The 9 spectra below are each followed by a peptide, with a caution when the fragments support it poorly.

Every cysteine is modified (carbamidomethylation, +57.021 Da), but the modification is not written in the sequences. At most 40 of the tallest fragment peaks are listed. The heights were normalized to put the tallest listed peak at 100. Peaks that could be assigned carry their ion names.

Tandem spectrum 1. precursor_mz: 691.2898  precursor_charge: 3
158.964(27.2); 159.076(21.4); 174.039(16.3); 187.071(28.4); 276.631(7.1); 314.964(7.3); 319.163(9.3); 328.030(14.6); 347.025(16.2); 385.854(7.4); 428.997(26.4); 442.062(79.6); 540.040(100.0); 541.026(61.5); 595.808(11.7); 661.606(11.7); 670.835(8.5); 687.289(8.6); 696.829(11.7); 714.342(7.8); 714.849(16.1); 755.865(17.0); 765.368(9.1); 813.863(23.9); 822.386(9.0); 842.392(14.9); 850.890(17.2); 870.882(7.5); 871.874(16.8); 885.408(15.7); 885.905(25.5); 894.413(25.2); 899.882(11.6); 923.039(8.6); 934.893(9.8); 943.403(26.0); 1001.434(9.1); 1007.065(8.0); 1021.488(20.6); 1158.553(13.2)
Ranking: not identified

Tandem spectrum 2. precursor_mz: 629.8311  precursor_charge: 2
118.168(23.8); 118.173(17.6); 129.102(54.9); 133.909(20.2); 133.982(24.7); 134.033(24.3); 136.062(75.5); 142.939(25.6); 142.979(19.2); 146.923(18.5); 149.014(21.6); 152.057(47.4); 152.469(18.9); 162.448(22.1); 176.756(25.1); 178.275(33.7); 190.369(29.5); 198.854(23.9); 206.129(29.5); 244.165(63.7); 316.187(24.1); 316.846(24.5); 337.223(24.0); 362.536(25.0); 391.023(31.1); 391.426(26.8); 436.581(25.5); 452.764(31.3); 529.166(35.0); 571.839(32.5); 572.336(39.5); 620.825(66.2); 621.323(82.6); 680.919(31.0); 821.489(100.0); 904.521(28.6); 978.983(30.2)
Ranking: unassigned

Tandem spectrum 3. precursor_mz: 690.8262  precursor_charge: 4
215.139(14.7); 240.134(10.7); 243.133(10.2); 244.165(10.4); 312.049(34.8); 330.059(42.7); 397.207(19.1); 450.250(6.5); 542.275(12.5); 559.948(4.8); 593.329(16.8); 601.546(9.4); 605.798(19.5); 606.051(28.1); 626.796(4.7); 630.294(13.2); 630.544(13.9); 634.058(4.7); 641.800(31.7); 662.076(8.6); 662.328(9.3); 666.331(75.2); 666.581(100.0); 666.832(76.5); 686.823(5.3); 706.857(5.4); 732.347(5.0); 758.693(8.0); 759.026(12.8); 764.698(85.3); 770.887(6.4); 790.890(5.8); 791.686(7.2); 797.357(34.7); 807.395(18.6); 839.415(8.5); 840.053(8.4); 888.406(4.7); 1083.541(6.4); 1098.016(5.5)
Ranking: unknown

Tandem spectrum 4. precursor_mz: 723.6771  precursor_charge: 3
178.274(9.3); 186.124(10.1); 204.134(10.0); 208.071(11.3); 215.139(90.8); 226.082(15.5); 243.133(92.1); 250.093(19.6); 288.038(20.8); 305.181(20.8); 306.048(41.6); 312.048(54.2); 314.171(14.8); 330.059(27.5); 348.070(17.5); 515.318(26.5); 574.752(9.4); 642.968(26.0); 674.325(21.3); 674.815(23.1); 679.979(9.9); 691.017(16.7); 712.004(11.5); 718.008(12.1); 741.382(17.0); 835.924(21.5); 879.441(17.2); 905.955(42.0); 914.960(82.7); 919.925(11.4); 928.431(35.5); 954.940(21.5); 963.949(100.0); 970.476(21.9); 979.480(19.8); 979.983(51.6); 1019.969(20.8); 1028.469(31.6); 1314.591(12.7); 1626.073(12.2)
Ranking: no reliable match

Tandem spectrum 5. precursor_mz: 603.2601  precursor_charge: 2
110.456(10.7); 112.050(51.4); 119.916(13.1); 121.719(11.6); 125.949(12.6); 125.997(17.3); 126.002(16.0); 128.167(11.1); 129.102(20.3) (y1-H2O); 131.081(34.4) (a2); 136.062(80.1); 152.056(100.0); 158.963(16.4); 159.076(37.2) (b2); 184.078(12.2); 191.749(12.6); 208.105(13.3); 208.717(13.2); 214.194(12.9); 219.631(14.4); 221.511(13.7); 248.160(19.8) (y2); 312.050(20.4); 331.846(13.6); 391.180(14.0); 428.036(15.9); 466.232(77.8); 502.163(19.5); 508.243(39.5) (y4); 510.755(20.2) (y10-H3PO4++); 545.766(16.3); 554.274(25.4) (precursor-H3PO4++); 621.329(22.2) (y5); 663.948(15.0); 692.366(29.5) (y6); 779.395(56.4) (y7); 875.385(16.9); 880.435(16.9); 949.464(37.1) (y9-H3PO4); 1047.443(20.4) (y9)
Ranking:
1. SAS[Phospho]TSAIMETK | 95%
Calculated monoisotopic mass: 1204.5047 Da; Precursor error: +0.8 ppm; Intensity explained: 35%; Order not fixed by the main ion series: S1-A2, S3-T4, M8-E9, T10-K11

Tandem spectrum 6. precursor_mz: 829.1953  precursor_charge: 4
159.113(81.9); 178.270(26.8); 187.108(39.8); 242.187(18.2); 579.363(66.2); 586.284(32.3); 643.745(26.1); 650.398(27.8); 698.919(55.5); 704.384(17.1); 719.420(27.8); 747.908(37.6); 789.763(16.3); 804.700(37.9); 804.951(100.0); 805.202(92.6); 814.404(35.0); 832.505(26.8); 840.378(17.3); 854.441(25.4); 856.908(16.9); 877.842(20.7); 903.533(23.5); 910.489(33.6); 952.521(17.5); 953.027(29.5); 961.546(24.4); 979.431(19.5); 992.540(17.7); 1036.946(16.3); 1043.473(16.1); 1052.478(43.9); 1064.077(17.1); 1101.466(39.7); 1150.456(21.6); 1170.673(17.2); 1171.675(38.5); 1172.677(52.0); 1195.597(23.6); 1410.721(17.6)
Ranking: no reliable match

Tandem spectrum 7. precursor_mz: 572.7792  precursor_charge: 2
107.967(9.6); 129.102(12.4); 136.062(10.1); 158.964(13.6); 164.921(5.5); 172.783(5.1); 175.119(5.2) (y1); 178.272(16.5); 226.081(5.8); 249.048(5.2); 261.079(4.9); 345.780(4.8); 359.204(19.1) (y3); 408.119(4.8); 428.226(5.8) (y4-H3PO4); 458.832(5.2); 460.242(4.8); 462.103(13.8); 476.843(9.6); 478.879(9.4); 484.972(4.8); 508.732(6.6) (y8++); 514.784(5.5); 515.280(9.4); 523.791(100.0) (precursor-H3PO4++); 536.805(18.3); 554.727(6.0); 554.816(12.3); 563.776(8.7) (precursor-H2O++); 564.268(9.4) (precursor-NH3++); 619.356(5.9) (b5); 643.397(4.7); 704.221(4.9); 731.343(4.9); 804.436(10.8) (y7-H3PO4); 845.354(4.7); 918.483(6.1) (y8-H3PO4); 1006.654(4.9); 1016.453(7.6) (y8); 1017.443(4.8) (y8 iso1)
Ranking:
1. KNFTKS[Phospho]PSR | 98%
Calculated monoisotopic mass: 1143.5438 Da; Precursor error: +0.1 ppm; Intensity explained: 46%; Order not fixed by the main ion series: N2-K5, P7-S8

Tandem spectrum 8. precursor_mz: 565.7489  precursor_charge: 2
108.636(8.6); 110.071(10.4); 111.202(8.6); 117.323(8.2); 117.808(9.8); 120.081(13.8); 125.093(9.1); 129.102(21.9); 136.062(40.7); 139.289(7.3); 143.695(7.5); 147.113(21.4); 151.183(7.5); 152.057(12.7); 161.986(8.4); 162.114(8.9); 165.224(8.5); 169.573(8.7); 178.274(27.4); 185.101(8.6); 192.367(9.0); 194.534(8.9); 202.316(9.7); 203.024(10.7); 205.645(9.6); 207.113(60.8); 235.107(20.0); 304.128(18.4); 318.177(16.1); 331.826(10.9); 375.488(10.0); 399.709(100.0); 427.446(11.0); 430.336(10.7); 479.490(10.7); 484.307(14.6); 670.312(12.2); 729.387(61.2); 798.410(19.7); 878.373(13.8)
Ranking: unassigned

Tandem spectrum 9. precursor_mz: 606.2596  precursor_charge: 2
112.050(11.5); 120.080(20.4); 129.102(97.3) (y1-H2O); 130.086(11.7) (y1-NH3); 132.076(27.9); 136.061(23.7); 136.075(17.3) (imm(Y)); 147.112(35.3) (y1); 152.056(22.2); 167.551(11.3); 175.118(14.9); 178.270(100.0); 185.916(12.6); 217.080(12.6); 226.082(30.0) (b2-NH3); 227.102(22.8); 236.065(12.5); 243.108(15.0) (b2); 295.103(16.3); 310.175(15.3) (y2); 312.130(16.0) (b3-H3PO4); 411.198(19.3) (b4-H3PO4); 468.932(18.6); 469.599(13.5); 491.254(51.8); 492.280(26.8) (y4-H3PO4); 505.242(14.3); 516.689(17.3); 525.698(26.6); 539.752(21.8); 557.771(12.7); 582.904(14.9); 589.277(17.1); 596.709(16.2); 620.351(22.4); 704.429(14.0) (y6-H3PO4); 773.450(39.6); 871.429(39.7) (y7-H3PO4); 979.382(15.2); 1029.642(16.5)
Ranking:
1. NQS[Phospho]VLS[Phospho]LYK | 99%
Calculated monoisotopic mass: 1210.5036 Da; Precursor error: +0.8 ppm; Intensity explained: 35%; Order not fixed by the main ion series: N1-Q2, S3-L7

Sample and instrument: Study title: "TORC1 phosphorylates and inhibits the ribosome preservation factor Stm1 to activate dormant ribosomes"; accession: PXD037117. The study covers Saccharomyces cerevisiae and Homo sapiens. The mass spectrometer was Orbitrap Fusion Lumos.